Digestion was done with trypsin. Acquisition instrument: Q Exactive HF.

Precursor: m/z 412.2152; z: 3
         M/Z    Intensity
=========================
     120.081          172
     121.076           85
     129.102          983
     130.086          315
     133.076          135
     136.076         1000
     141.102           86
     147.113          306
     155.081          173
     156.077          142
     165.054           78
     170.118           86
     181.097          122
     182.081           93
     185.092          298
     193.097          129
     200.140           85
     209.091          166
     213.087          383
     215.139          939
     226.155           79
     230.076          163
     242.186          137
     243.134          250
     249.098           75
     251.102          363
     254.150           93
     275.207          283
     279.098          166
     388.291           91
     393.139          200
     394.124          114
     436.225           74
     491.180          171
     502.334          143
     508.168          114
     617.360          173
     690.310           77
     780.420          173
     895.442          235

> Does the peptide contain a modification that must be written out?
Modifications to report: none.

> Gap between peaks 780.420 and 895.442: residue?
The interval measures 115.022 and matches aspartate (D), residue mass 115.027.

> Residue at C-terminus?
K, lysine.

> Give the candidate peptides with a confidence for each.
IEPDYDNLKK [firm]

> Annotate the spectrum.
129.102 -> y1-18 | 130.086 -> y1-17 | 136.076 -> immonium Y | 147.113 -> y1 | 185.092 -> internal PD-28 | 213.087 -> internal PD | 215.139 -> a2 | 230.076 -> internal DN | 242.186 -> internal LK | 243.134 -> b2 | 251.102 -> internal DY-28 | 275.207 -> y2 | 279.098 -> internal DY | 388.291 -> y3 | 393.139 -> internal YDN | 394.124 -> internal DYD | 502.334 -> y4 | 508.168 -> internal DYDN | 617.360 -> y5 | 780.420 -> y6 | 895.442 -> y7

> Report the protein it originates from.
X8 domain-containing protein (PROFUN_10781, A0A2P6NCY2, Planoprotostelium fungivorum), residues 398 to 407.

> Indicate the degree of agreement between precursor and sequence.
From the calculated m/z, 412.2153, an error of -0.3 ppm follows.

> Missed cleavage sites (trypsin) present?
Yes; the enzyme missed 1, after K9.

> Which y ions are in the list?
y1, y2, y3, y4, y5, y6 and y7.